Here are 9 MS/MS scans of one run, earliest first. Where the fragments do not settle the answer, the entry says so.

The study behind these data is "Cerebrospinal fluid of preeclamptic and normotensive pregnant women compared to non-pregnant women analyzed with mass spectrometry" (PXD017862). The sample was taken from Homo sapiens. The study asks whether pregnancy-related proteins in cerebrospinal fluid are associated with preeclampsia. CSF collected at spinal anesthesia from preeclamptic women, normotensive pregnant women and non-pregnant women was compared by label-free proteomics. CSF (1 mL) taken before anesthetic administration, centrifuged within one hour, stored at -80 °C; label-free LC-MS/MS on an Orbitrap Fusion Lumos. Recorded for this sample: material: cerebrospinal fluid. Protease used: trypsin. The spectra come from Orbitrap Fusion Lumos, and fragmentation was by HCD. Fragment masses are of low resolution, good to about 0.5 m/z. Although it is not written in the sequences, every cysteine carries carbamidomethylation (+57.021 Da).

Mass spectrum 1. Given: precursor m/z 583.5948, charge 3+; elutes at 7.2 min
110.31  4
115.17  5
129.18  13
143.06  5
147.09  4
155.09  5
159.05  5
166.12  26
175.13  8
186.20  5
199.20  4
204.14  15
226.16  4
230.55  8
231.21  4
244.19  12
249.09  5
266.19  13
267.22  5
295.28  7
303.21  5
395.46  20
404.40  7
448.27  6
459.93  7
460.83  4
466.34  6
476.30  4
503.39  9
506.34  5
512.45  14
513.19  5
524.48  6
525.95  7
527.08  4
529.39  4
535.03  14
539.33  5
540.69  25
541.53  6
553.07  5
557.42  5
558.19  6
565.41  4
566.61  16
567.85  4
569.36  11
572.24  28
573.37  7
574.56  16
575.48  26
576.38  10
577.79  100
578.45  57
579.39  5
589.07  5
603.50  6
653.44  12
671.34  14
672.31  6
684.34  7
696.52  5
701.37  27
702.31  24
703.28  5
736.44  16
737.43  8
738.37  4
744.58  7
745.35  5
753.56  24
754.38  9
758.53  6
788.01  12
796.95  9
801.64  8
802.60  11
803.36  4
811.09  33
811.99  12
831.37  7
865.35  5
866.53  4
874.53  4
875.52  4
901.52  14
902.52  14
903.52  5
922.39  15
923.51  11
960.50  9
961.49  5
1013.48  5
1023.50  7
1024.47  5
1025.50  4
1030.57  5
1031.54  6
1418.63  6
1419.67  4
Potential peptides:
1. ESAREEEEAEQ[Deamidated]ERR	95%
Backbone bonds with an ion: 9 of 13
Order not shown by the fragments: S2-R4, E10-Q11
Matched peaks:
- y2++, 166.12
- y1+, 175.13
- y3++, 230.55
- y6++, 395.46
- y7++, 459.93
- y8++, 524.48
- y13+++, 540.69
- prec-H2O+++, 577.79
- y10++, 653.44
- b6-H2O+, 684.34
- b13++, 788.01
- b7+, 831.37
- b8+, 960.50
- b8+ iso1, 961.49
- b9+, 1031.54
- b12+, 1418.63
- b12+ iso1, 1419.67

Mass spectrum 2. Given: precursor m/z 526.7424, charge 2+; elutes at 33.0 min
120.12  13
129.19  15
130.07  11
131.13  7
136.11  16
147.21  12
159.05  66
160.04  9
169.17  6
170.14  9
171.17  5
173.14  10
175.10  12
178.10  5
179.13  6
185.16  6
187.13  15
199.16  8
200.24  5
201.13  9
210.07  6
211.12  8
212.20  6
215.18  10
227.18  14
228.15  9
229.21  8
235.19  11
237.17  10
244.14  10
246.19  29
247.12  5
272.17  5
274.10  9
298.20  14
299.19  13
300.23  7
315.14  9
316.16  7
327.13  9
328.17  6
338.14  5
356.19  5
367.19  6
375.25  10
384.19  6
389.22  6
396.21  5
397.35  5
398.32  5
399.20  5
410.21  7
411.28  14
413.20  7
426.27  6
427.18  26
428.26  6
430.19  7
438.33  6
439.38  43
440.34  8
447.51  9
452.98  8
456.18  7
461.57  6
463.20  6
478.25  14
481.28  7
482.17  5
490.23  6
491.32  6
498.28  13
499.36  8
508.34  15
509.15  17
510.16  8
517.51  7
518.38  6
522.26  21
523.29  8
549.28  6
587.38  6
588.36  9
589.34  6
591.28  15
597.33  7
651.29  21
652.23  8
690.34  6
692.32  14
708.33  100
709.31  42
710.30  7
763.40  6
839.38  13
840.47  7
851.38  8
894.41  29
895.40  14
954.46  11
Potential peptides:
1. ASWGEFQ[Deamidated]AR	98%
Backbone bonds with an ion: 7 of 8
Order not shown by the fragments: A1-S2
Matched peaks:
- Imm-F, 120.12
- y1+, 175.10
- y2+, 246.19
- b3-H2O+, 327.13
- y3+, 375.25
- b4-H2O+, 384.19
- y4+, 522.26
- y4+ iso1, 523.29
- y5+, 651.29
- y5+ iso1, 652.23
- y6-H2O+, 690.34
- y6+, 708.33
- y6+ iso1, 709.31
- y7+, 894.41
- y7+ iso1, 895.40

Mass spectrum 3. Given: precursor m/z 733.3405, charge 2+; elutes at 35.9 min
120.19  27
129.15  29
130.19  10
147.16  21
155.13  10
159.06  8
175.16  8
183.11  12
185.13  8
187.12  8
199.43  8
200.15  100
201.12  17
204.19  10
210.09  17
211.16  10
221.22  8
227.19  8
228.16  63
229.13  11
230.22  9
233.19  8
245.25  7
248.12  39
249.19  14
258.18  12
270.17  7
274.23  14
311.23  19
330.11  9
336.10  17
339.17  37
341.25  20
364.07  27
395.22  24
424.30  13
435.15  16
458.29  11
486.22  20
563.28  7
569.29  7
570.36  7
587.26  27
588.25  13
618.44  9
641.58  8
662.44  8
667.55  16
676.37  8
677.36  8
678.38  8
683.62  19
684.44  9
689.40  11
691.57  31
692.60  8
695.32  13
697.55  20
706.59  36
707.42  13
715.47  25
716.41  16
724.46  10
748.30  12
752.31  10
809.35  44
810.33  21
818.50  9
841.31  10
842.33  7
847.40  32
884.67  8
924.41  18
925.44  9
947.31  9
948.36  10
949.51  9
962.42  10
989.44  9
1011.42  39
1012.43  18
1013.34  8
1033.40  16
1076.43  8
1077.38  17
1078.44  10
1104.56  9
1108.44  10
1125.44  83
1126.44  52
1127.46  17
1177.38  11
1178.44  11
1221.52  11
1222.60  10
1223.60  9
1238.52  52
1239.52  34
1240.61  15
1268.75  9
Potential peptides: not identified

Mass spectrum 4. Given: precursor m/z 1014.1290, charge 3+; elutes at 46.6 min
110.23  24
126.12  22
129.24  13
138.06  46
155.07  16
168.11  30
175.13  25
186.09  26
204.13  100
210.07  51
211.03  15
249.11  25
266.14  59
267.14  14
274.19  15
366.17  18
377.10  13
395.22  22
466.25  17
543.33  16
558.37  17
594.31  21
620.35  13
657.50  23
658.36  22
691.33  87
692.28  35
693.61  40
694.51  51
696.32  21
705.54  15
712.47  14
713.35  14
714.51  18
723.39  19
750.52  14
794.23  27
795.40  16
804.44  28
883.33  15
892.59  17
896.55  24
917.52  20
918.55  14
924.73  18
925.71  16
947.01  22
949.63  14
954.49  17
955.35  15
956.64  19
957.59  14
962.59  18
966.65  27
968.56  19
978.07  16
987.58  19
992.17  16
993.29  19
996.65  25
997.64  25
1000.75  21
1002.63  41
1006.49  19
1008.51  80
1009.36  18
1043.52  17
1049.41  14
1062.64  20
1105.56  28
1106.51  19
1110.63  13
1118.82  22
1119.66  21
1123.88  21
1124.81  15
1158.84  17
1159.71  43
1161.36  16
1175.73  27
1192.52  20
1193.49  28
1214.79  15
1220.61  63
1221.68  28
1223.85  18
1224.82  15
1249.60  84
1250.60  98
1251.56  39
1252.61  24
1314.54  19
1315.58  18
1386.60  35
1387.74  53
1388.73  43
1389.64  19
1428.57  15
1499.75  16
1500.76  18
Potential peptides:
1. HQEAQEACSSQ[Deamidated]GLILHGSGMLLPCGSDR with an M+1 precursor	60%
2. anything else	40%
Matched peaks:
- y1+, 175.13
- b2-NH3+, 249.11
- b2+, 266.14
- y3+ or b3-H2O+, 377.10
- b3+, 395.22
- b4+, 466.25
- y5+ or b5+, 594.31
- y6+, 691.33
- y6+ iso1, 692.28
- b13++, 714.51
- b6+, 723.39
- y14++, 750.52
- y7+, 804.44
- y8+, 917.52
- y8+ iso1, 918.55
- b17++, 924.73
- b8+, 954.49
- y18++, 956.64
- b19-H2O++, 987.58
- b19++, 996.65
- y20++, 1043.52
- y10+, 1105.56
- y10+ iso1, 1106.51
- b21++, 1118.82
- y21++, 1123.88
- y11+, 1192.52
- b23-H2O++ or y23-H2O++, 1214.79
- b23++ or y23++, 1223.85
- y12+, 1249.60
- b12+, 1314.54
- b12+ iso1, 1315.58
- y13+, 1386.60
- y26++, 1387.74
- y14+, 1499.75
- y14+ iso1, 1500.76

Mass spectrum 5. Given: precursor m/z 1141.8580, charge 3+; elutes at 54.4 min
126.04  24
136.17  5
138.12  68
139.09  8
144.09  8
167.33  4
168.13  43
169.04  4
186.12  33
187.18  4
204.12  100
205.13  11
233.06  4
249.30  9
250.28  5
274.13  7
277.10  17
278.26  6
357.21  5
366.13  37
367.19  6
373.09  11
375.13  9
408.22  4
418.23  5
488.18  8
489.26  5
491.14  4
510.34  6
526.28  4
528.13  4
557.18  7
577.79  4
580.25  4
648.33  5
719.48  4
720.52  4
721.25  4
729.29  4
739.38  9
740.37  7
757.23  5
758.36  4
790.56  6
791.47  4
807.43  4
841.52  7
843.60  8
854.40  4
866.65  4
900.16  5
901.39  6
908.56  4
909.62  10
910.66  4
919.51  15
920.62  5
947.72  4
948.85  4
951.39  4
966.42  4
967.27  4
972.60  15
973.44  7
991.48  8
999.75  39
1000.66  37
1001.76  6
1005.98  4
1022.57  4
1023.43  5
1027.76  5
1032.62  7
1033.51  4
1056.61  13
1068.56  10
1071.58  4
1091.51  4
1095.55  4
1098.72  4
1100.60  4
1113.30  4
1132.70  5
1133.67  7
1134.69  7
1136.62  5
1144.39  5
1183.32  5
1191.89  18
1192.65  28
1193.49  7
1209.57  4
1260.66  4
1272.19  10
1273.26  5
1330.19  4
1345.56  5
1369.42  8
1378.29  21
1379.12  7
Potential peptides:
1. IYMTCPDCPSSIPTDSSNHQ[Deamidated]VLEAATESLAK	60%
2. anything else	40%
Matched peaks:
- Imm-Y, 136.17
- a2+, 249.30
- b2+, 277.10
- b3+, 408.22
- y4+, 418.23
- y6+, 648.33
- y7+, 719.48
- y8+, 790.56
- y8+ iso1, 791.47
- y16++, 843.60
- y9+, 919.51
- y9+ iso1, 920.62
- y27+++, 972.60
- y19++, 999.75
- y10+, 1032.62
- y10+ iso1, 1033.51
- y20++, 1056.61
- y23++, 1191.89
- y12+, 1260.66
- y24++, 1272.19
- y26++, 1378.29

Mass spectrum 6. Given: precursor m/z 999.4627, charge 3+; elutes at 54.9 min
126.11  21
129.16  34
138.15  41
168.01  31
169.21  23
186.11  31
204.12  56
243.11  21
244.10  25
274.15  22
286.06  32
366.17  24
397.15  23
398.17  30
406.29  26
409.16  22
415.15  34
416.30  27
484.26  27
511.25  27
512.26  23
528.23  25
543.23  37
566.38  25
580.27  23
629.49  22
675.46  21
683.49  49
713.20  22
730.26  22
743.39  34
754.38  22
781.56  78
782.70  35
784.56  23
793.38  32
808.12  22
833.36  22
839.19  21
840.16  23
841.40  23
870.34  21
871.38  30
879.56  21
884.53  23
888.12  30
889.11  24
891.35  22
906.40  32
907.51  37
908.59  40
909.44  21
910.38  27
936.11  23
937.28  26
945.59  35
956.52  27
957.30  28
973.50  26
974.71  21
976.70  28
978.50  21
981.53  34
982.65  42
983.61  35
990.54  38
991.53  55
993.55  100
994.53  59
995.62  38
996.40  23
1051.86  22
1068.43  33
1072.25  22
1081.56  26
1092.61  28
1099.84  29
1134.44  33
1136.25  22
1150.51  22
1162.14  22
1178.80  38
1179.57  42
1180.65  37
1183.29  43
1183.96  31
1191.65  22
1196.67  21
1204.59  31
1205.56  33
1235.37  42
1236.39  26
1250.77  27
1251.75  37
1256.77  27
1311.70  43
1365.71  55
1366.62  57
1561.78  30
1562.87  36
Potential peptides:
1. NGNELSDFQ[Deamidated]TNVDPVGESVSYSIHSTAK	50%
2. NGNELSDFQTN[Deamidated]VDPVGESVSYSIHSTAK	35%
Localization is not certain.
Matched peaks, taking the likeliest candidate:
- y1-H2O+, 129.16
- b3+, 286.06
- b4-H2O+, 397.15
- b4-NH3+, 398.17
- y4+, 406.29
- b4+, 415.15
- b5-NH3+, 511.25
- b5+, 528.23
- y5+, 543.23
- y13++, 683.49
- b7-NH3+, 713.20
- b7+, 730.26
- y7+, 743.39
- y15++, 781.56
- y16++, 839.19
- y17-H2O++, 879.56
- y8+, 906.40
- y18++, 945.59
- y9+, 993.55
- y9+ iso1, 994.53
- y10+, 1092.61
- y21++, 1134.44
- b22-H2O++, 1162.14
- y11+, 1179.57
- y11+ iso1, 1180.65
- y22++, 1191.65
- y23++, 1235.37
- y13+, 1365.71
- y13+ iso1, 1366.62
- y15+, 1561.78
- y15+ iso1, 1562.87

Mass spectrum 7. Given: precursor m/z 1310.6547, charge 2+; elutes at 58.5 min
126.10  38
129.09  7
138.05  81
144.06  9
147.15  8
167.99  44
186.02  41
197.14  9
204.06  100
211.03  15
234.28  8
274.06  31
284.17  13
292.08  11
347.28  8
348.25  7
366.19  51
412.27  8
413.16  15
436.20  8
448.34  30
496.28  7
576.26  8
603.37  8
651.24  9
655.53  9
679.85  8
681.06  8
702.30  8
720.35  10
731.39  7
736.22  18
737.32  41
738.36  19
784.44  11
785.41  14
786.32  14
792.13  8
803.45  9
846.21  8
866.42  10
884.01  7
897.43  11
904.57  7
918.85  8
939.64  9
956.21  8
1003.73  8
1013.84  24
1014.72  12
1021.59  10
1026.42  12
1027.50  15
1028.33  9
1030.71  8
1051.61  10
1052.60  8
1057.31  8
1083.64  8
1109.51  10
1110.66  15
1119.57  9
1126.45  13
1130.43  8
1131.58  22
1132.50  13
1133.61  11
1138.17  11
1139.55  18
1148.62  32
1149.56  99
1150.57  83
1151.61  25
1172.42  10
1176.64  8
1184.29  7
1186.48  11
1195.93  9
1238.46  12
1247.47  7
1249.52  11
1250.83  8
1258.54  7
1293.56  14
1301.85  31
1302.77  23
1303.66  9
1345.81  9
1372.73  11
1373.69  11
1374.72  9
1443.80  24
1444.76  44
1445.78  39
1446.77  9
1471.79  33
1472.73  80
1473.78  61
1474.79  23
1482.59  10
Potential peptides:
1. RKAFCSFQIYAVPWQ[Deamidated]GTMTLSK	60%
2. RKAFCSFQ[Deamidated]IYAVPWQGTMTLSK	30%
Localization is not certain.
Matched peaks, taking the likeliest candidate:
- y1+, 147.15
- y2+, 234.28
- y3+, 347.28
- y4+, 448.34
- y7-NH3+, 720.35
- y7+, 737.32
- y7+ iso1, 738.36
- y8+, 866.42
- b7+, 897.43
- a9+, 1110.66
- y10-H2O+, 1131.58
- y10-H2O+ iso1, 1132.50
- y10+, 1149.56
- y10+ iso1, 1150.57
- prec-H2O++, 1301.85
- b11+, 1372.73
- b11+ iso1, 1373.69
- a12+, 1443.80
- b12+, 1471.79

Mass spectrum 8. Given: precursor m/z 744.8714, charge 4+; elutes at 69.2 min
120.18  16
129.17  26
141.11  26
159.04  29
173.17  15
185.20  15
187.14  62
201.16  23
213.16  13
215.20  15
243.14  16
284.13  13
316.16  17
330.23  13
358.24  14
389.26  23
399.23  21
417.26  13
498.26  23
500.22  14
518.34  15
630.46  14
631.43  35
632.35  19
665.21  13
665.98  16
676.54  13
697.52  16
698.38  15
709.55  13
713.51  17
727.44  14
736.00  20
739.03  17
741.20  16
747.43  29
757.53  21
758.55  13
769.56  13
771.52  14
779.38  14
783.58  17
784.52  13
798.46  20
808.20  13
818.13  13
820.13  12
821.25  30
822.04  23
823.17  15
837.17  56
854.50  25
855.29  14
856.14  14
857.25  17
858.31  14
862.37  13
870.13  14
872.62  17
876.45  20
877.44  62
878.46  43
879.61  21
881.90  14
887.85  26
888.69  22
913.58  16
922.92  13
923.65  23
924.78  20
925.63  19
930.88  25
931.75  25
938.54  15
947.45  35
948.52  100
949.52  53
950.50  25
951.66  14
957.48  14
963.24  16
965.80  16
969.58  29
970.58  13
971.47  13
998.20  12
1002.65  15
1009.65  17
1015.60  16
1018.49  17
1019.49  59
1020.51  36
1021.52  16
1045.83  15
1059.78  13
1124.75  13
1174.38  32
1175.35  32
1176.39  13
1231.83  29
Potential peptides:
1. ADQ[Deamidated]TVLTEDEKKELENLAAMDLELQ[Deamidated]K	98%
Backbone bonds with an ion: 12 of 25
Order not shown by the fragments: A1-D2, L6-E8, D9-N16, M20-D21, L24-K26
Matched peaks:
- y1-H2O+, 129.17
- b2+, 187.14
- b3+, 316.16
- y3+, 389.26
- b4-H2O+, 399.23
- b4+, 417.26
- b5-H2O+, 498.26
- y4+, 518.34
- y5+, 631.43
- y5+ iso1, 632.35
- b13-H2O++ or y13-H2O++, 736.00
- y21+++, 821.25
- y7+, 877.44
- y7+ iso1, 878.46
- b16++, 922.92
- y8+, 948.52
- y8+ iso1, 949.52
- b9-NH3+, 957.48
- y9+, 1019.49
- y9+ iso1, 1020.51
- y18++, 1059.78

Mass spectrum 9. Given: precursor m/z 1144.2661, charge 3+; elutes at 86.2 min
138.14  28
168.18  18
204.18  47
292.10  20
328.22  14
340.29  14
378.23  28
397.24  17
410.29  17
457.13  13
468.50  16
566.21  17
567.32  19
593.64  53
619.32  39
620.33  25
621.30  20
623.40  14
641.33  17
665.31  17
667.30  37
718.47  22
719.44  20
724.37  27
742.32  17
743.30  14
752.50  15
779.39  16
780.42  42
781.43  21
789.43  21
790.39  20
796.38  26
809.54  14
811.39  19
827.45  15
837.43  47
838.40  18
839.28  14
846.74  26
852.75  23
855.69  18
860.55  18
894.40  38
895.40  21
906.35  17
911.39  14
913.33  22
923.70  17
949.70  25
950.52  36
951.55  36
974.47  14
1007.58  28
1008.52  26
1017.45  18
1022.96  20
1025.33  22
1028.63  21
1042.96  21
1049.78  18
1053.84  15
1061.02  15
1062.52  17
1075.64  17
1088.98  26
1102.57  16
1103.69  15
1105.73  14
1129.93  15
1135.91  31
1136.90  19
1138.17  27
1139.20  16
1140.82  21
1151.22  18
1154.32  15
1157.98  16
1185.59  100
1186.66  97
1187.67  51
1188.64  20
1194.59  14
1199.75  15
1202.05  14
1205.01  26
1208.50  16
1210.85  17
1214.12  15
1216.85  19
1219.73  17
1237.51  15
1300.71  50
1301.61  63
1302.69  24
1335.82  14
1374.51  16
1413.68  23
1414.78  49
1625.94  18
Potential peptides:
1. FVYQ[Deamidated]QIGLGPIEEDTILVIDPNNAAVLQSSGK with an M+1 precursor	85%
2. anything else	15%
Backbone bonds with an ion: 17 of 31
Order not shown by the fragments: F1-Y3, Q4-Q5, P10-I16, L17-V18, P21-N22, L27-Q28, G31-K32
Matched peaks:
- y2+, 204.18
- y4+, 378.23
- b3+, 410.29
- y12++, 593.64
- y6+, 619.32
- b5+, 667.30
- y7+, 718.47
- b6+, 780.42
- b6+ iso1, 781.43
- y8+, 789.43
- b7+, 837.43
- b7+ iso1, 838.40
- y9+, 860.55
- b8+, 950.52
- y10+, 974.47
- b9+, 1007.58
- prec-H2O+++, 1138.17
- y12+, 1185.59
- b22-H2O++, 1219.73
- y13+, 1300.71
- y14+, 1413.68
- y16+, 1625.94